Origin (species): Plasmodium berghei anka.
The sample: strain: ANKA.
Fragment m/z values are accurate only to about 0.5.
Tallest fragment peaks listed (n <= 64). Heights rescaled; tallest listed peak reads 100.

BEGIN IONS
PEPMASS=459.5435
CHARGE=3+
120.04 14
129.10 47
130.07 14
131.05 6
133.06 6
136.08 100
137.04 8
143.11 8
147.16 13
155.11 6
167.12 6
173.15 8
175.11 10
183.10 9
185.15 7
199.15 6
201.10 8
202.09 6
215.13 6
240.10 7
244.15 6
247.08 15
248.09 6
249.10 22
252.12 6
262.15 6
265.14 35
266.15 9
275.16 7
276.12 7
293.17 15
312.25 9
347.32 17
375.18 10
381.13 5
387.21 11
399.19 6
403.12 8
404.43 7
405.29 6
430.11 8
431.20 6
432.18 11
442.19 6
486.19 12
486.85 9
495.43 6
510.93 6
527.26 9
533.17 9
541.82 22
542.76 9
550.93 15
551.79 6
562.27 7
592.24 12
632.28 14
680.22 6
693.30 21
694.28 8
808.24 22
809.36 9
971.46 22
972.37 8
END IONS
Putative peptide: LYEYDTC[+57.0215]REK - secure
PTMs: carbamidomethylation on C7
Error: +0.6 ppm
Explained intensity: 46%
Backbone bonds with an ion: 8 of 9
Observed mass: 1375.609 Da
Residues the ladder does not order: R8-E9
Peak annotations: y1-H2O = 129.10 | Y immonium = 136.08 | y1 = 147.16 | a2 = 249.10 | y5^2 = 347.32 | y3 = 432.18 | y7^2 = 486.19 | y8^2 = 550.93 | y4 = 592.24 | y9^2 = 632.28 | y5 = 693.30 | y5+i = 694.28 | y6 = 808.24 | y6+i = 809.36 | y7 = 971.46 | y7+i = 972.37